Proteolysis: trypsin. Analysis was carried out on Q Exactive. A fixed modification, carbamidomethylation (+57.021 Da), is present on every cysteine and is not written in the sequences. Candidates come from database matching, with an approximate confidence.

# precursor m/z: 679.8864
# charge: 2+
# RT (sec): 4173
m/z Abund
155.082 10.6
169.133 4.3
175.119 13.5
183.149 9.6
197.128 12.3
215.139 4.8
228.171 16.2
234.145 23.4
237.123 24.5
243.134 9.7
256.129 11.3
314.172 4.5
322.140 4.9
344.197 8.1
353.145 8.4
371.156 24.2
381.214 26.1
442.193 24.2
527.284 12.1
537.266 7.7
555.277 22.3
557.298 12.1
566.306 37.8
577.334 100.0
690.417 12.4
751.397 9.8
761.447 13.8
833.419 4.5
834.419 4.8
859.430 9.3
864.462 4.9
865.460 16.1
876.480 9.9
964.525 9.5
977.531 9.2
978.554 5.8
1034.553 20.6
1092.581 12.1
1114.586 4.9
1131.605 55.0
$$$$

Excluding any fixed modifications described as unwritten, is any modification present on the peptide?
No reportable modification.

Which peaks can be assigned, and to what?
y5 at 577.334, y11 at 1131.605, y11^2+ at 566.306, y3 at 381.214, int PGTD at 371.156, int PGTDA at 442.193, y2 at 234.145, int PGTDAI at 555.277, y10 at 1034.553, b2 at 228.171, y6 at 690.417, int VP at 197.128, y11-H2O^2+ at 557.298, int PGT at 256.129, int PG at 155.082, y8 at 876.480, y9 at 977.531, int PVF at 344.197, b10 at 978.554, y11-NH3 at 1114.586, int VP-CO at 169.133

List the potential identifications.
KVPGTDAIPVFSK - 99%

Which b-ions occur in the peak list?
b2 and b10.

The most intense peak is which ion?
m/z 577.334 represents y5, namely the last 5 residues (PVFSK), charge 1+.

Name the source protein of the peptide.
Peroxisomal membrane protein (THAPSDRAFT_35180, B8C443, Thalassiosira pseudonana), residues 30 to 42.